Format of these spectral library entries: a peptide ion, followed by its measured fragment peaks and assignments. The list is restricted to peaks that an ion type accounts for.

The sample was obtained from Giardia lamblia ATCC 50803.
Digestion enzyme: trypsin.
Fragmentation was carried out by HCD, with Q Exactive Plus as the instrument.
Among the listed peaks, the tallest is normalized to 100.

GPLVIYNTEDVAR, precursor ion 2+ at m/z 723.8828
1292.680|8 = y11, 1179.600|31 = y10, 1080.532|100 = y9,
1063.504|5 = y9-NH3, 967.447|98 = y8, 950.422|5 = y8-NH3,
804.385|32 = y7, 787.354|4 = y7-NH3, 690.341|10 = y6,
589.289|6 = y5, 480.318|10 = b5, 460.252|6 = y4,
452.323|16 = a5, 367.234|38 = b4, 345.224|15 = y3,
339.239|52 = a4, 310.213|5 = int. PLV, 268.165|83 = b3,
246.153|4 = y2, 240.170|20 = a3, 213.160|4 = int. LV,
211.144|8 = int. PL, 185.165|10 = int. LV-CO, 183.149|9 = int. PL-CO,
175.119|11 = y1, 155.081|60 = b2, 127.085|19 = a2
Certainty: 0.99

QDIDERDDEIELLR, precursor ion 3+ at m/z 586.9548
1099.417|31 = b9-NH3, 970.375|14 = b8-NH3, 815.899|25 = y13++,
772.456|13 = y6, 758.386|32 = y12++, 754.446|5 = y6-H2O,
701.843|50 = y11++, 692.837|9 = y11-H2O++, 670.782|8 = b11-H2O++,
644.329|79 = y10++, 643.414|22 = y5, 635.324|13 = y10-H2O++,
580.951|100 = precursor-H2O+++, 579.809|14 = y9++, 530.329|65 = y4,
516.204|9 = int. DERD, 512.318|5 = y4-H2O, 485.197|9 = b8-H2O++,
454.191|20 = b4-H2O, 401.287|28 = y3, 340.149|5 = b3-NH3,
288.203|12 = y2, 271.176|4 = y2-NH3, 244.093|12 = b2,
243.133|8 = int. EI, 227.175|49 = int. LL, 227.066|9 = b2-NH3,
226.082|17 = b2-H2O, 216.098|5 = a2, 215.139|11 = int. EI-CO,
199.180|48 = int. LL-CO, 175.119|34 = y1
Certainty: 0.99